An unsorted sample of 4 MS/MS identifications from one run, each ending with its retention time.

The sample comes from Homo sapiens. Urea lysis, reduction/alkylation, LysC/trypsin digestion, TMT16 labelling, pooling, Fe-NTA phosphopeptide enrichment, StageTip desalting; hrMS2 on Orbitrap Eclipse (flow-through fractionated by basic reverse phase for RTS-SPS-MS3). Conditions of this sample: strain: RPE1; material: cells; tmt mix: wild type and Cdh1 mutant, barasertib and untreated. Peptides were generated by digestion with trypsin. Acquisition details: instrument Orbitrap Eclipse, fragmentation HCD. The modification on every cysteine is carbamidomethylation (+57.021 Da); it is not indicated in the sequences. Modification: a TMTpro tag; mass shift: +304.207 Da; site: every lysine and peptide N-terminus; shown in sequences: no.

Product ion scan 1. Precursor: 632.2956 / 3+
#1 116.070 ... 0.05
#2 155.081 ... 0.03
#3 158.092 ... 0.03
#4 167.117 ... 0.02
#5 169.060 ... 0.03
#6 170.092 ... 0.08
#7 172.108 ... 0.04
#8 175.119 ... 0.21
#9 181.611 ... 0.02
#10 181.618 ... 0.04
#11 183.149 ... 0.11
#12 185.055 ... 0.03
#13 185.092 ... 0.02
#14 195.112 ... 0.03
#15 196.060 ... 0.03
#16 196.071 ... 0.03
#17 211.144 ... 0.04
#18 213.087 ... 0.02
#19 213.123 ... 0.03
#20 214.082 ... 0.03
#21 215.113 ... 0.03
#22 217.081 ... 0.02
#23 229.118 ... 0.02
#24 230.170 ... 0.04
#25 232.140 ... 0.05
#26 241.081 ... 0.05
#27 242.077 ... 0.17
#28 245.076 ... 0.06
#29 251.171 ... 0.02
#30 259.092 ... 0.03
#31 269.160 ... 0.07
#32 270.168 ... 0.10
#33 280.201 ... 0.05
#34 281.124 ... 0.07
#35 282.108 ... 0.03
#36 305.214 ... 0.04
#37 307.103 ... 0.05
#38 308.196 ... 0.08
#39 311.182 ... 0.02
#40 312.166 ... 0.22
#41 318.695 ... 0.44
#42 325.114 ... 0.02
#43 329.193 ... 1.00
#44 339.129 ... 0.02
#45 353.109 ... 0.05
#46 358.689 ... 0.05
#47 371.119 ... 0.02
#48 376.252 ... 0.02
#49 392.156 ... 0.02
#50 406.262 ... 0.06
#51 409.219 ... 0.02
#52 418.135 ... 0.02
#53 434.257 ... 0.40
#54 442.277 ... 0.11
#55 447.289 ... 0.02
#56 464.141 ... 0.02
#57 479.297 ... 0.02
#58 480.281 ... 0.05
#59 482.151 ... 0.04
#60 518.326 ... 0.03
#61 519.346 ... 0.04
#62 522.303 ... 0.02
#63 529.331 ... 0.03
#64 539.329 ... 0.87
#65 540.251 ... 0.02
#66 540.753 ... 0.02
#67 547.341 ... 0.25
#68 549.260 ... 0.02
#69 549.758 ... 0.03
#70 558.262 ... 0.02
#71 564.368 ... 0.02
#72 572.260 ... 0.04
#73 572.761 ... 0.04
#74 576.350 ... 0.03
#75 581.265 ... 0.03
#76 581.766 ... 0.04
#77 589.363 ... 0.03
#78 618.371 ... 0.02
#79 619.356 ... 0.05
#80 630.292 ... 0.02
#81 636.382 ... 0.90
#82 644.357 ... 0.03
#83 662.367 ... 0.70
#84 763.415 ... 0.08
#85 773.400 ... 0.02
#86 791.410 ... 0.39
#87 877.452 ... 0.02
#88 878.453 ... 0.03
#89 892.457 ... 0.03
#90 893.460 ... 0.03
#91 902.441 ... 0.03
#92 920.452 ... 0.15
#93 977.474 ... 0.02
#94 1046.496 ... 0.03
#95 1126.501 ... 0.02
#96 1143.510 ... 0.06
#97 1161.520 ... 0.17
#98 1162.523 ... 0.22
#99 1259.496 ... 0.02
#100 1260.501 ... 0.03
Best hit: ELDEEGS(+79.97)DPPLPGR
Estimated confidence: 0.99
Other candidates: -
Annotated peaks:
m/z 175.12: y1 +R
m/z 232.14: y2 +G
m/z 329.19: y3 +P
m/z 442.28: y4 +L
m/z 539.33: y5 +P
m/z 270.17: y5 2+
m/z 636.38: y6 +P
m/z 318.70: y6 2+
m/z 434.26: b1 +E
m/z 547.34: b2 +L
m/z 662.37: b3 +D
m/z 791.41: b4 +E
m/z 920.45: b5 +E
m/z 977.47: b6 +G
m/z 1259.50: b8 +S(+79.97)D
m/z 158.09: y1-NH3
m/z 215.11: y2-NH3
m/z 311.18: y3-H2O
m/z 312.17: y3-NH3
m/z 522.30: y5-NH3
m/z 619.36: y6-NH3
m/z 877.45: y9-H3PO4
m/z 529.33: b2-H2O
m/z 644.36: b3-H2O
m/z 773.40: b4-H2O
m/z 902.44: b5-H2O
m/z 1046.50: b7-H3PO4
m/z 1161.52: b8-H3PO4
m/z 406.26: a1
m/z 519.35: a2
m/z 763.42: a4
m/z 892.46: a5
m/z 155.08: int(PG)
m/z 167.12: int(PP-CO)
m/z 183.15: int(PL-CO)
m/z 185.09: int(DP-CO)
m/z 195.11: int(PP)
m/z 211.14: int(PL)
m/z 213.09: int(DP)
m/z 217.08: int(DE-CO)
m/z 229.12: int(LD)
m/z 241.08: int(EE-H2O)
m/z 245.08: int(DE)
m/z 259.09: int(EE)
m/z 308.20: int(PPL)
m/z 305.21: tag ion
m/z 893.46: a5 iso1
m/z 1162.52: b8-H3PO4 iso1
m/z 1260.50: b8 iso1
RT: 38.2 min

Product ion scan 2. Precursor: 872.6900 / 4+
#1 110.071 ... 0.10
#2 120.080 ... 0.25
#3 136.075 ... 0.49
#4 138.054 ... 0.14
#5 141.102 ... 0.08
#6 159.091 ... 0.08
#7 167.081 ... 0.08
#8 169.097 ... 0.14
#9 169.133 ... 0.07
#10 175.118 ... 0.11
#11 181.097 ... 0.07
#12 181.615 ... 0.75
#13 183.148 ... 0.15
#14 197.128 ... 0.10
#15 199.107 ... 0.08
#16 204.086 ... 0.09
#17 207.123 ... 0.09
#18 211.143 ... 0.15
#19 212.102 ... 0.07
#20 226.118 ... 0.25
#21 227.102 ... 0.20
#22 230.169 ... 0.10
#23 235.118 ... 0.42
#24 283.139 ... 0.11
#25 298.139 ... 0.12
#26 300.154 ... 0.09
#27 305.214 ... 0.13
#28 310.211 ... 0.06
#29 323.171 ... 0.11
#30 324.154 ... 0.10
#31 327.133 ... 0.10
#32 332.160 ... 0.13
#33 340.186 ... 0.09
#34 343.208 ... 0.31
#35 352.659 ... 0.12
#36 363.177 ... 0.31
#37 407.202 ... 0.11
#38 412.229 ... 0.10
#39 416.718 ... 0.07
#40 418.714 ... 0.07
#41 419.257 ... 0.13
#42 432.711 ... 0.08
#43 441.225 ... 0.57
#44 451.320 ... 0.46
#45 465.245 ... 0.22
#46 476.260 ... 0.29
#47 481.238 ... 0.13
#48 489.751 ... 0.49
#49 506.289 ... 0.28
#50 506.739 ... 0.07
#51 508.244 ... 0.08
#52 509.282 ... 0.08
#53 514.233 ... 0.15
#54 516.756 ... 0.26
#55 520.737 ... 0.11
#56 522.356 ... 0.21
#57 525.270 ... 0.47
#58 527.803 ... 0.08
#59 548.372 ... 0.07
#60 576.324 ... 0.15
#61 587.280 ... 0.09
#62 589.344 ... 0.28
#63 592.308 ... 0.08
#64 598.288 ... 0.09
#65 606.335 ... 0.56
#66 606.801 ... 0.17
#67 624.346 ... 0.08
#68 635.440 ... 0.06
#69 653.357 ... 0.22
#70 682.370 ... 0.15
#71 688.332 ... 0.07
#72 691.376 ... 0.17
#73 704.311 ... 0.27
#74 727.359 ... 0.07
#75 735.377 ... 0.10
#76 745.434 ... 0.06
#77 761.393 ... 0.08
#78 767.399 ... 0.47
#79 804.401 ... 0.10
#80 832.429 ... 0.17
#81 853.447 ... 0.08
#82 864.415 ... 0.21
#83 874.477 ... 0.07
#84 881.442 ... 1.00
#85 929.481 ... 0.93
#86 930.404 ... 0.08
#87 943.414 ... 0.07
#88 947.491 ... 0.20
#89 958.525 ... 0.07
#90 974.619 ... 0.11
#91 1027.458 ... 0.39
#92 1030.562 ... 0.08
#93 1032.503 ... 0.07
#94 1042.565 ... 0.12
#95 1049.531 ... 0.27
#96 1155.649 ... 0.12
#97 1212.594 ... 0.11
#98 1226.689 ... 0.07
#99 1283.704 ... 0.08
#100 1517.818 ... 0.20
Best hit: NSFNNPAYYVLEGVPHQLLPPEPPS(+79.97)PAR
Estimated confidence: 0.99
Other candidates: -
Annotated peaks:
m/z 175.12: y1 +R
m/z 343.21: y3 +PA
m/z 704.31: y6 +PPS(+79.97)
m/z 352.66: y6 2+
m/z 930.40: y8 +PE
m/z 1027.46: y9 +P
m/z 514.23: y9 2+
m/z 419.26: b1 +N
m/z 506.29: b2 +S
m/z 653.36: b3 +F
m/z 767.40: b4 +N
m/z 881.44: b5 +N
m/z 1049.53: b7 +PA
m/z 1212.59: b8 +Y
m/z 412.23: y4-H3PO4
m/z 509.28: y5-H3PO4
m/z 606.34: y6-H3PO4
m/z 735.38: y7-H3PO4
m/z 832.43: y8-H3PO4
m/z 416.72: y8-H3PO4 2+
m/z 929.48: y9-H3PO4
m/z 465.25: y9-H3PO4 2+
m/z 1042.57: y10-H3PO4
m/z 1155.65: y11-H3PO4
m/z 1283.70: y12-H3PO4
m/z 1517.82: y14-H3PO4
m/z 958.53: y18-H3PO4 2+
m/z 864.42: b5-NH3
m/z 1032.50: b7-NH3
m/z 853.45: a5
m/z 141.10: int(PA-CO)
m/z 169.10: int(PA)
m/z 169.13: int(VP-CO)
m/z 183.15: int(LP-CO)
m/z 197.13: int(VP)
m/z 199.11: int(PE-CO)
m/z 207.12: int(PH-CO)
m/z 211.14: int(LP)
m/z 212.10: int(NP)
m/z 227.10: int(PE)
m/z 235.12: int(PH)
m/z 283.14: int(NPA)
m/z 300.15: int(LEG)
m/z 324.15: int(PPE)
m/z 327.13: int(YY)
m/z 332.16: int(PAY)
m/z 363.18: int(PHQ)
m/z 476.26: int(PHQL)
m/z 589.34: int(PHQLL)
m/z 110.07: H immonium
m/z 120.08: F immonium
m/z 136.08: Y immonium
m/z 305.21: tag ion
RT: 122.9 min

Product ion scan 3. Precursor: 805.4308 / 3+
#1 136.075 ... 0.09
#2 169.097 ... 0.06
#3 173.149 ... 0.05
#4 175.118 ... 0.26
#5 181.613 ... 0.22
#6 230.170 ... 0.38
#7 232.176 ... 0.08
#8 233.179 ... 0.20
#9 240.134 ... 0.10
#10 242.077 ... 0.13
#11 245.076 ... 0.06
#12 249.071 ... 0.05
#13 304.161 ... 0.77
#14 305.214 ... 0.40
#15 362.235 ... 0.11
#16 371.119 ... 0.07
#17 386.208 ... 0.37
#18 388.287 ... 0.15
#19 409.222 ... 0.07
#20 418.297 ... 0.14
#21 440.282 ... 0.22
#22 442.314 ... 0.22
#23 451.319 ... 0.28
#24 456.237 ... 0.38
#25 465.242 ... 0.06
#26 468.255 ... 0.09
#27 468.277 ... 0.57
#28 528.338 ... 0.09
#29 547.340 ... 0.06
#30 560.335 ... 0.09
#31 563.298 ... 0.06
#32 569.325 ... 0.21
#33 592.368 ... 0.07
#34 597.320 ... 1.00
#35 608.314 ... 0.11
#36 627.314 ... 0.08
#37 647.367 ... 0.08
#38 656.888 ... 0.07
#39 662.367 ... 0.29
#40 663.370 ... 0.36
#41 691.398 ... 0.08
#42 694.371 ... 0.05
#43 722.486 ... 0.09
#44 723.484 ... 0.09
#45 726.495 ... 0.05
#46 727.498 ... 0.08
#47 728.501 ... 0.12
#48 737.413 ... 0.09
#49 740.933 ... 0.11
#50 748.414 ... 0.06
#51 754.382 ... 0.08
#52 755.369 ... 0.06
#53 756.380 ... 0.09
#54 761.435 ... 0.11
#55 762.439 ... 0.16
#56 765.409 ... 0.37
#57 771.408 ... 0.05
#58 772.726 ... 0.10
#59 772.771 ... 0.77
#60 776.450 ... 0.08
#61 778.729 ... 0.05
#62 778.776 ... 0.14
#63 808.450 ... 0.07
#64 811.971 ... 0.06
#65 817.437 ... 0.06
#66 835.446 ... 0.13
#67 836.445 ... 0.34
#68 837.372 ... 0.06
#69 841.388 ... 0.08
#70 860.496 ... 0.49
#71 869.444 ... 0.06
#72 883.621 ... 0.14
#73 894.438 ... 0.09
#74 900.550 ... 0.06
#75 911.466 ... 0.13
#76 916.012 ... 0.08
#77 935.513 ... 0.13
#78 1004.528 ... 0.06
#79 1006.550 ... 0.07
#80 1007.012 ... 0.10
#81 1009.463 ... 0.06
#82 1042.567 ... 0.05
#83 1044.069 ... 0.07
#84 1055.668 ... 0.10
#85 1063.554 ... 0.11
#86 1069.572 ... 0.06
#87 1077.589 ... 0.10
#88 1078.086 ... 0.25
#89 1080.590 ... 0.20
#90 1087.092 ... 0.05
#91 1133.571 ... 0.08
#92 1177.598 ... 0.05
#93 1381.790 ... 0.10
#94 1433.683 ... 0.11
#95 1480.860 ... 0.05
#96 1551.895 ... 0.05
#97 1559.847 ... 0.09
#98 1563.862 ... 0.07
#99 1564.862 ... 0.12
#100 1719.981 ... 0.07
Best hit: YEPAAVS(+79.97)EQGDKK
Estimated confidence: 0.99
Other candidates: -
Annotated peaks:
m/z 451.32: y1 +K
m/z 883.62: y2 +K
m/z 442.31: y2 2+
m/z 1055.67: y4 +GD
m/z 528.34: y4 2+
m/z 592.37: y5 2+ +Q
m/z 656.89: y6 2+ +E
m/z 468.28: b1 +Y
m/z 597.32: b2 +E
m/z 694.37: b3 +P
m/z 765.41: b4 +A
m/z 836.45: b5 +A
m/z 935.51: b6 +V
m/z 1381.79: y7-H3PO4
m/z 691.40: y7-H3PO4 2+
m/z 1480.86: y8-H3PO4
m/z 740.93: y8-H3PO4 2+
m/z 1551.90: y9-H3PO4
m/z 776.45: y9-H3PO4 2+
m/z 811.97: y10-H3PO4 2+
m/z 1719.98: y11-H3PO4
m/z 860.50: y11-H3PO4 2+
m/z 1004.53: b7-H3PO4
m/z 1133.57: b8-H3PO4
m/z 1433.68: b11-H3PO4
m/z 440.28: a1
m/z 569.33: a2
m/z 737.41: a4
m/z 808.45: a5
m/z 772.77: p-H3PO4 3+
m/z 169.10: int(PA)
m/z 240.13: int(PAA)
m/z 136.08: Y immonium
m/z 305.21: tag ion
RT: 29.0 min

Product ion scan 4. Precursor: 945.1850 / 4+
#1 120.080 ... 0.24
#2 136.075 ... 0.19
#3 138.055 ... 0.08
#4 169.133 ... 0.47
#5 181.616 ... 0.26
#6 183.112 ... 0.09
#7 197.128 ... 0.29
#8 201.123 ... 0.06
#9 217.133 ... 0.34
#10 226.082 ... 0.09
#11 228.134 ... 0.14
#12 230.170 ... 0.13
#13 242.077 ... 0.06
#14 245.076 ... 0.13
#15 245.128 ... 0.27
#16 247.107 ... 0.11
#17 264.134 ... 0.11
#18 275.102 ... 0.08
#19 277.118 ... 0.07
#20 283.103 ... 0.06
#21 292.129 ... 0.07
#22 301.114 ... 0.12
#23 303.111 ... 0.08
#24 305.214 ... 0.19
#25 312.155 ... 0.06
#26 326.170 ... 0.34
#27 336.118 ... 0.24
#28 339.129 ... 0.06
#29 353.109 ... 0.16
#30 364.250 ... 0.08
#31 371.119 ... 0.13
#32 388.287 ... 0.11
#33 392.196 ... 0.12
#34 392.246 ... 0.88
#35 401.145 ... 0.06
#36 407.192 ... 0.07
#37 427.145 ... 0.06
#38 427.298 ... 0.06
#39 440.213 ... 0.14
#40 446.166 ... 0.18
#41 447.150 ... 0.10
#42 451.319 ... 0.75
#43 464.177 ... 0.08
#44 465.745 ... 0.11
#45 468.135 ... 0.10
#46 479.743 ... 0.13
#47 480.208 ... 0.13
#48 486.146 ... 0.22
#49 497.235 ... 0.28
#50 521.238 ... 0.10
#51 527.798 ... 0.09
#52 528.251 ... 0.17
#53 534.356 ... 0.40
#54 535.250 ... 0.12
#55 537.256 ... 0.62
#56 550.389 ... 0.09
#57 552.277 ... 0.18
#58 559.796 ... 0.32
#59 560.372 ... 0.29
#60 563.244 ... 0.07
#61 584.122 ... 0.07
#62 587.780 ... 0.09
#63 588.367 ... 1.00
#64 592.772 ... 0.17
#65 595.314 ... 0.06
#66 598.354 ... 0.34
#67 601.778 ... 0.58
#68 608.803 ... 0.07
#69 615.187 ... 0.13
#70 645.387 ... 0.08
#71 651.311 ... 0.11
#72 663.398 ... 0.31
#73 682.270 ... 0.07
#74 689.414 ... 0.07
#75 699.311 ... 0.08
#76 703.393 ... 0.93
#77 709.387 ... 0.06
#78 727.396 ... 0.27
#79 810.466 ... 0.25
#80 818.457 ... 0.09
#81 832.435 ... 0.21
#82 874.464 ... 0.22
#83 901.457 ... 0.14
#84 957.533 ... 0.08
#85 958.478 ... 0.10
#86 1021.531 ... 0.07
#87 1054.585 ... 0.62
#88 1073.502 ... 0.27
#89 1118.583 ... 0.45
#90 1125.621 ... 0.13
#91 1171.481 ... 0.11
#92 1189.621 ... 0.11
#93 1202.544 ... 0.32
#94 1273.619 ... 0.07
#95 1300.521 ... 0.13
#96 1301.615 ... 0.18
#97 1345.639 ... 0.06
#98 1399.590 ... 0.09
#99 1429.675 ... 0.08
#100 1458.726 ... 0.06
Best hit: SPVDES(+79.97)GDEVQYGDVPVENGMAPFFEM(+15.99)K
Estimated confidence: 0.99
Other candidates: -
Annotated peaks:
m/z 451.32: y1 +K
m/z 598.35: y2 +M(+15.99)
m/z 727.40: y3 +E
m/z 874.46: y4 +F
m/z 1021.53: y5 +F
m/z 1118.58: y6 +P
m/z 559.80: y6 2+
m/z 1189.62: y7 +A
m/z 595.31: y7 2+
m/z 958.48: y14 2+
m/z 392.25: b1 +S
m/z 588.37: b3 +PV
m/z 703.39: b4 +D
m/z 832.44: b5 +E
m/z 1171.48: b8 +S(+79.97)GD
m/z 1300.52: b9 +E
m/z 1399.59: b10 +V
m/z 534.36: y2-CH4SO
m/z 663.40: y3-CH4SO
m/z 709.39: y3-H2O
m/z 810.47: y4-CH4SO
m/z 957.53: y5-CH4SO
m/z 1054.59: y6-CH4SO
m/z 527.80: y6-CH4SO 2+
m/z 1125.62: y7-CH4SO
m/z 901.46: b6-H3PO4
m/z 1073.50: b8-H3PO4
m/z 1202.54: b9-H3PO4
m/z 1301.62: b10-H3PO4
m/z 1429.68: b11-H3PO4
m/z 364.25: a1
m/z 560.37: a3
m/z 169.13: int(PV-CO)
m/z 197.13: int(PV)
m/z 217.13: int(PF-CO)
m/z 228.13: int(VQ)
m/z 245.08: int(DE)
m/z 245.13: int(PF)
m/z 264.13: int(QY-CO)
m/z 277.12: int(FE)
m/z 283.10: int(ENG-H2O)
m/z 292.13: int(QY)
m/z 301.11: int(ENG)
m/z 303.11: int(NGM)
m/z 312.16: int(PVD)
m/z 326.17: int(PVE)
m/z 336.12: int(YGD)
m/z 392.20: int(PFF)
m/z 440.21: int(PVEN)
m/z 464.18: int(QYGD)
m/z 497.24: int(PVENG)
m/z 521.24: int(PFFE)
m/z 120.08: F immonium
m/z 136.08: Y immonium
m/z 305.21: tag ion
RT: 106.3 min